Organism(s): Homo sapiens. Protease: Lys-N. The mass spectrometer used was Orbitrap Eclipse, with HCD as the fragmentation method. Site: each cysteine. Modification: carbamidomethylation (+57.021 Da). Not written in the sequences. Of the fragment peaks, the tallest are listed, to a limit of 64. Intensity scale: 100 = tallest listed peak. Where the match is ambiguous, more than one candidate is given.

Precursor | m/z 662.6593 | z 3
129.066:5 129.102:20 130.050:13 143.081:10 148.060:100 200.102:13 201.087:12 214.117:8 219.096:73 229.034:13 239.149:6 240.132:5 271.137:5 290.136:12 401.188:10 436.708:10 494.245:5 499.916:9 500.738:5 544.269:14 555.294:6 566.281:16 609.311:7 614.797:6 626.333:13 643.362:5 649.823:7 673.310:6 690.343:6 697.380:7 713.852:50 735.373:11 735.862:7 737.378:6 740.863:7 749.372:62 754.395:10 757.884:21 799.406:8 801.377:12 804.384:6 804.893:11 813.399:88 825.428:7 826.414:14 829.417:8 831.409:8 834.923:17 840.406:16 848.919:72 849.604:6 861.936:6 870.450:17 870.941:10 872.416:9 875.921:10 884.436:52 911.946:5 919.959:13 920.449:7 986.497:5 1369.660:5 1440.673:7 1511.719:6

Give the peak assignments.
148.060 = y1, 813.399 = b15++, 219.096 = y2, 848.919 = b16++, 749.372 = b14++, 884.436 = b17++, 713.852 = b13++, 840.406 = b16-NH3++, 544.269 = b5, 130.050 = y1-H2O, 200.102 = internal QA, 919.959 = b18++, 801.377 = b7, 290.136 = y3, 201.087 = y2-H2O, 804.893 = b15-NH3++, 143.081 = internal AA, 401.188 = b7++, 875.921 = b17-NH3++, 436.708 = b8++, 872.416 = b8, 214.117 = internal AAA, 649.823 = b12++, 740.863 = b14-NH3++, 673.310 = b6, 239.149 = b2-H2O, 271.137 = internal AQA, 500.738 = b9++, 986.497 = y10, 240.132 = b2-NH3

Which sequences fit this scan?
{"KQSAEEQAQARAQAQAAAE": "99%"}

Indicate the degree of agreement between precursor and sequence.
From the calculated m/z, 662.6594, an error of -0.1 ppm follows.

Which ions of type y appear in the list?
y1, y2, y3 and y10.